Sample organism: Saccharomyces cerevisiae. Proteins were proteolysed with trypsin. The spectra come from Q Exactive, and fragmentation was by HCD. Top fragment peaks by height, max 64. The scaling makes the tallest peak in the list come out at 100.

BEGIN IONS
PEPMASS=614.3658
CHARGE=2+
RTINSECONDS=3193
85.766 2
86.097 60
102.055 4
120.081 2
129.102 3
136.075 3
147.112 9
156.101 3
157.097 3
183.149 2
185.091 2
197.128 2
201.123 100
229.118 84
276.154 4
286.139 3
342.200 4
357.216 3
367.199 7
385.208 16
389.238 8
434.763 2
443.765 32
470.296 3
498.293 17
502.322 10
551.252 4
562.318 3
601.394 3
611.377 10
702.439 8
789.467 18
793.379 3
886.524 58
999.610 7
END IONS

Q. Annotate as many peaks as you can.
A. {"86.097": "imm L/I", "102.055": "imm E", "129.102": "y_1-H2O", "147.112": "y_1", "157.097": "PS-CO internal", "185.091": "PS internal", "201.123": "a_2", "229.118": "b_2", "276.154": "y_2", "286.139": "PST internal", "342.200": "b_3", "385.208": "PSTV internal", "389.238": "y_3", "434.763": "y_8-H2O 2+", "443.765": "y_8 2+", "498.293": "PSTVI internal", "502.322": "y_4", "601.394": "y_5", "611.377": "PSTVII internal", "702.439": "y_6", "789.467": "y_7", "886.524": "y_8", "999.610": "y_9"}

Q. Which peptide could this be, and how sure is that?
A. {"DILPSTVIIEK": 0.99}

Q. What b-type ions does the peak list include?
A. b2 and b3.